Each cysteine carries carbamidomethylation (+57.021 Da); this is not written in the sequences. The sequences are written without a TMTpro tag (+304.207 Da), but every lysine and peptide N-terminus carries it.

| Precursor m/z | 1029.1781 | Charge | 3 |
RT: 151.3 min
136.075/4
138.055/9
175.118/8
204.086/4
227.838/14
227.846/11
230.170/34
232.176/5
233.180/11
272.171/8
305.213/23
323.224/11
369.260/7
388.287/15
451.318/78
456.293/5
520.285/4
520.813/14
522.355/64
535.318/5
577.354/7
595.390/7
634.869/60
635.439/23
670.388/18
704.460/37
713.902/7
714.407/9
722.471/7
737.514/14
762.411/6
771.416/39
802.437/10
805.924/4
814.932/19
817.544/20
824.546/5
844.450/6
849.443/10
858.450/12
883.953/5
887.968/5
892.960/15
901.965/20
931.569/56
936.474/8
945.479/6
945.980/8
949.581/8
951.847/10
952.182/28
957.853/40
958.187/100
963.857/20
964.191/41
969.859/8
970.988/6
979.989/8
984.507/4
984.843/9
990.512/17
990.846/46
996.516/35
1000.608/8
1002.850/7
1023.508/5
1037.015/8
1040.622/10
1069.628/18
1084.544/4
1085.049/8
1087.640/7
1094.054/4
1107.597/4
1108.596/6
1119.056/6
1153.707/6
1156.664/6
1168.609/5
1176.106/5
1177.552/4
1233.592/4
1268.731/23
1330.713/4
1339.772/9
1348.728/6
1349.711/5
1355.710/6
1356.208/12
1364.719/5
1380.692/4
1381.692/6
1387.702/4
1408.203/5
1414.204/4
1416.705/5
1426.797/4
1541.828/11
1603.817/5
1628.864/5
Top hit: KSSELDASDSSSSS[+79.9663]NLS[+79.9663]LAK, probability 40% or KSSELDASDSSSS[+79.9663]SNLS[+79.9663]LAK, probability 25% or KSSELDASDSSS[+79.9663]SSNLS[+79.9663]LAK, probability 20% or KSSELDASDSS[+79.9663]SSSNLS[+79.9663]LAK, probability 10%
The doubt is over which residue is modified.
Marked peaks for the first candidate: 451.32 is y1 +K; 522.36 is y2 +A; 635.44 is y3 +L; 802.44 is y4 +S[+79.9663]; 737.51 is b1 +K; 369.26 is b1(2+); 824.55 is b2 +S; 456.29 is b3(2+) +S; 1040.62 is b4 +E; 520.81 is b4(2+); 1153.71 is b5 +L; 577.35 is b5(2+); 1268.73 is b6 +D; 634.87 is b6(2+); 1339.77 is b7 +A; 670.39 is b7(2+); 1426.80 is b8 +S; 713.90 is b8(2+); 1541.83 is b9 +D; 771.42 is b9(2+); 1628.86 is b10 +S; 814.93 is b10(2+); 858.45 is b11(2+) +S; 901.97 is b12(2+) +S; 945.48 is b13(2+) +S; 704.46 is y4-H3PO4; 817.54 is y5-H3PO4; 762.41 is b9-H2O(2+); 805.92 is b10-H2O(2+); 849.44 is b11-H2O(2+); 892.96 is b12-H2O(2+); 936.47 is b13-H2O(2+); 979.99 is b14-H3PO4(2+); 1037.02 is b15-H3PO4(2+); 1233.59 is b18-H3PO4(2+); 996.52 is precursor-H3PO4(3+); 305.21 is tag ion; 714.41 is b8(2+) M+1; 945.98 is b13(2+) M+1

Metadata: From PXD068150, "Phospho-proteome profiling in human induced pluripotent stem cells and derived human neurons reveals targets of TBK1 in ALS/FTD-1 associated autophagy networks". Sample origin: Homo sapiens. Protein digestion was performed with trypsin. Precursor fragmentation: HCD.